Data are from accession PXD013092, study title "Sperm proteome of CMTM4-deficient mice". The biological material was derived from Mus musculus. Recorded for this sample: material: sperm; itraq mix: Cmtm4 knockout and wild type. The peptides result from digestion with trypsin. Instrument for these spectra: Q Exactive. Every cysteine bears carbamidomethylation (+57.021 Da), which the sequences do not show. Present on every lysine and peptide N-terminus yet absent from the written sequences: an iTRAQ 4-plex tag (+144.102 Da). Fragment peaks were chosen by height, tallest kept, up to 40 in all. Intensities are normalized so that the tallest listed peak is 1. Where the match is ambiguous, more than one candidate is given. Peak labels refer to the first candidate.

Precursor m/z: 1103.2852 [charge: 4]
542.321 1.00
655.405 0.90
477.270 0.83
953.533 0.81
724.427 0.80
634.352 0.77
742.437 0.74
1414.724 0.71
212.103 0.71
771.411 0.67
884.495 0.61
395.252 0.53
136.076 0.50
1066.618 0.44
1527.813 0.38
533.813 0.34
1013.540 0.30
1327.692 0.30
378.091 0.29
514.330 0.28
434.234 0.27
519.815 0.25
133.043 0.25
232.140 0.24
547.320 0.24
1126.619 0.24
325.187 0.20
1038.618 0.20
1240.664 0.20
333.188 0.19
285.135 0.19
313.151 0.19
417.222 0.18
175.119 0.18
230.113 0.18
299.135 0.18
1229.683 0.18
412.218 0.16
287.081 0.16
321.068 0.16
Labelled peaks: 175.12 is y1+ +R; 232.14 is y2+ +G; 333.19 is y3+ +T; 434.23 is y4+ +T; 547.32 is y5+ +L; 634.35 is y6+ +S; 771.41 is y7+ +H; 884.50 is y8+ +L; 1013.54 is y9+ +E; 1126.62 is y10+ +L; 1240.66 is y11+ +N; 1327.69 is y12+ +S; 1414.72 is y13+ +S; 1527.81 is y14+ +I; 395.25 is b2+ +IH; 542.32 is b3+ +F; 655.41 is b4+ +I; 742.44 is b5+ +S; 953.53 is b7+ +PN; 477.27 is b7++; 1066.62 is b8+ +I; 533.81 is b8++; 1229.68 is b9+ +Y; 724.43 is b5-H2O+; 514.33 is a3+; 1038.62 is a8+; 212.10 is int(PN); 230.11 is int(TQ); 285.14 is int(HF); 299.14 is int(SPN); 321.07 is int(CC); 325.19 is int(PNI); 378.09 is int(CCG); 412.22 is int(ISPN); 133.04 is Imm-C(cam); 136.08 is Imm-Y
Best match: IHFISPNIYCCGAGTAADTDMTTQLISSNLELHSLTTGR
Confidence: 0.99
Mods: only the fixed ones
Chemical formula: C185[13C]3H301N52[15N]O63S3
Calculated monoisotopic mass: 4409.1212 Da
Error: -2.2 ppm
Bond coverage: 21 of 38
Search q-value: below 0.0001
Protein match: Proteasome subunit beta type-7 (Psmb7, P70195)
Organism: Mus musculus